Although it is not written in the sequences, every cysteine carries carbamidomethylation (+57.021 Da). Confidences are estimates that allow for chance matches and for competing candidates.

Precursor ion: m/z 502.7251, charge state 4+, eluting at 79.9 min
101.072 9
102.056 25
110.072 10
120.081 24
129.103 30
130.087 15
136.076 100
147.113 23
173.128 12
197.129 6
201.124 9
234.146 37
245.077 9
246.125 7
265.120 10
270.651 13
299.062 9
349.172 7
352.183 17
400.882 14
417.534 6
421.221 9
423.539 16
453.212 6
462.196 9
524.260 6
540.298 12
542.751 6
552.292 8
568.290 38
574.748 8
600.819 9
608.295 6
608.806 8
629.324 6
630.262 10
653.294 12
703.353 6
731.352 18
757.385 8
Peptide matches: {"YRTFYEDEM(+15.99)ASHLDSK": "confident, 99%"}
Mods: oxidation on M9 | Molecular formula: C87H126N22O31S | Matched intensity: 67% | Cleavages seen: 8 of 15 | Source protein: A-kinase anchor protein 8-like (AKAP8L, Q9ULX6) | Location: 396-411 | Organism: Homo sapiens | Precursor neutral mass: 2006.871 Da | Order not shown by the fragments: Y1-T3, D7-M9, A10-L13
Fragment annotation:
imm Y: 136.076
b4: 568.290
y2: 234.146
y1-H2O: 129.103
imm E: 102.056
imm F: 120.081
y1: 147.113
b5: 731.352
y1-NH3: 130.087
a4: 540.298
y11-H2O^2: 630.262
imm H: 110.072
int. ED: 245.077
b3: 421.221
y10^2: 574.748
y7: 757.385
y3: 349.172
y10-CH4SO^2: 542.751
int. SHLD: 453.212
a5: 703.353

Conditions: Material from Homo sapiens was analysed. Sample conditions: material: colorectal tissue, microdissected cells (FFPE); clinical group: adenoma. Enzyme: trypsin. Peptide fragmentation: HCD.